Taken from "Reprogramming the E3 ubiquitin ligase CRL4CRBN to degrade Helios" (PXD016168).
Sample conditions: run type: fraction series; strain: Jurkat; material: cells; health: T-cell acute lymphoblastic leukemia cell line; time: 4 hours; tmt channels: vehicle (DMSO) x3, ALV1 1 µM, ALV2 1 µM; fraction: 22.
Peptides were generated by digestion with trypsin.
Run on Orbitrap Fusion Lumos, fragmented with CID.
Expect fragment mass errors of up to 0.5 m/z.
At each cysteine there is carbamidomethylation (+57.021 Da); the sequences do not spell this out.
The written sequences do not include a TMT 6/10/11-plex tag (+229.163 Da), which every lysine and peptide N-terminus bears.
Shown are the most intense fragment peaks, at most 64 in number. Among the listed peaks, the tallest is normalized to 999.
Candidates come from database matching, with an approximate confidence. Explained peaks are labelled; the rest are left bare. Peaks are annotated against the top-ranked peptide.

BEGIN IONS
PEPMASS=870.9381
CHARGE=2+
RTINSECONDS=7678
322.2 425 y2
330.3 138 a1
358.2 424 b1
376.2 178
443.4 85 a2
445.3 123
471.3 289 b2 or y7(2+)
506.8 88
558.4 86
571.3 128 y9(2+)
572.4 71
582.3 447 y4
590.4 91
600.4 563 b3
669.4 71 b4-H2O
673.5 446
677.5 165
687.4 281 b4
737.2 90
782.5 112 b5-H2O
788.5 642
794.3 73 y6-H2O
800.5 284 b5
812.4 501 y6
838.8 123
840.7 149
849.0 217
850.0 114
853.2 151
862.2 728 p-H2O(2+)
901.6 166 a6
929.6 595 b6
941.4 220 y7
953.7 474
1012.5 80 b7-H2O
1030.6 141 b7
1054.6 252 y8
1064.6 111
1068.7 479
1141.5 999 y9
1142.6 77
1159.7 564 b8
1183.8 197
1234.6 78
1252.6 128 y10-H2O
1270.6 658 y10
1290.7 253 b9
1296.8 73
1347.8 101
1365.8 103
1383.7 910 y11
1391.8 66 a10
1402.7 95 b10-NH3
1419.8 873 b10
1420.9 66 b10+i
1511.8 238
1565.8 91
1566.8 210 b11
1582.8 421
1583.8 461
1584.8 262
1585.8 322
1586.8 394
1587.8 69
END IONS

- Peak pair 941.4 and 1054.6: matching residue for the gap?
  Here the gap is 113.2, a match for leucine or isoleucine (L/I) with its residue mass of 113.1.

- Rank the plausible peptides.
  QIESLETEMEFR - firm

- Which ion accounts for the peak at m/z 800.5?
  Peak m/z 800.5 -> b5: the first 5 residues (QIESL), charge 1+.

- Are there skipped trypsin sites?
  No, none.